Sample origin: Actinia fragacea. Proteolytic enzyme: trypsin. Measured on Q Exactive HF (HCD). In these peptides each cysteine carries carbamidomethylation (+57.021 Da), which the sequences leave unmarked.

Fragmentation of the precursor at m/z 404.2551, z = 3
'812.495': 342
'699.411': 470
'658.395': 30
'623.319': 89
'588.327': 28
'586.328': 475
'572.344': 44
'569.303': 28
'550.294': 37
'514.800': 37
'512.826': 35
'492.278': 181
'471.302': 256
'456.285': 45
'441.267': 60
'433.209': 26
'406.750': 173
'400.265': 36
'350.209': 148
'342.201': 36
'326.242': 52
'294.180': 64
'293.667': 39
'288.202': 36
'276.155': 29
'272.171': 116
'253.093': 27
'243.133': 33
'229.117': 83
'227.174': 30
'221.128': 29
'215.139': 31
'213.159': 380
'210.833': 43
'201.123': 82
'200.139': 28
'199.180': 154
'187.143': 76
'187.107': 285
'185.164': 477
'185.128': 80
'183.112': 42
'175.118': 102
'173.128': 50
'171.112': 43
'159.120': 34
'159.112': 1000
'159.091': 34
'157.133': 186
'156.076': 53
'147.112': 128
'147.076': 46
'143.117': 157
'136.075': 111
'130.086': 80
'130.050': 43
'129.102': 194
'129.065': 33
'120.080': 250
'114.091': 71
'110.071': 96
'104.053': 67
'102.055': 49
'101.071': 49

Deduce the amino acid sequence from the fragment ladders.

The neutral mass calculated from the precursor m/z 404.2551 and charge 3+ is 1209.743 Da.

The y-ion series, read from the C-terminus, with a start of 19.018 (water plus a proton):
y1 175.118: +156.100 = R
y2 272.171: +97.053 = P
y3 400.265: +128.094 = K
y4 471.302: +71.037 = A
y5 586.328: +115.026 = D
y6 699.411: +113.083 = L/I
y7 812.495: +113.084 = L/I
End of the y ladder to MH+: 398.26 = an unread stretch

These singly charged ions give only part of the sequence: (398.26 Da)LLDAKPR. Each L may be isoleucine.

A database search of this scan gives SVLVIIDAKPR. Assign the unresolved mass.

SVLV weighs 398.253, for the gap of 398.26.
Whole peptide: calculated 1209.745 Da, measured 1209.743.

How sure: very high
Interpreted peaks: 175.118 (y1), 272.171 (y2), 400.265 (y3), 471.302 (y4), 586.328 (y5), 293.667 (y5++), 699.411 (y6), 350.209 (y6++), 812.495 (y7), 406.750 (y7++), 456.285 (y8++), 512.826 (y9++), 187.107 (b2), 569.303 (y5-NH3), 159.112 (a2), 185.164 (int VL-CO), 199.180 (int II-CO), 200.139 (int AK), 201.123 (int ID-CO), 213.159 (int VL), 227.174 (int II), 229.117 (int ID), 326.242 (int LVI), 342.201 (int IID), 441.267 (int VIID)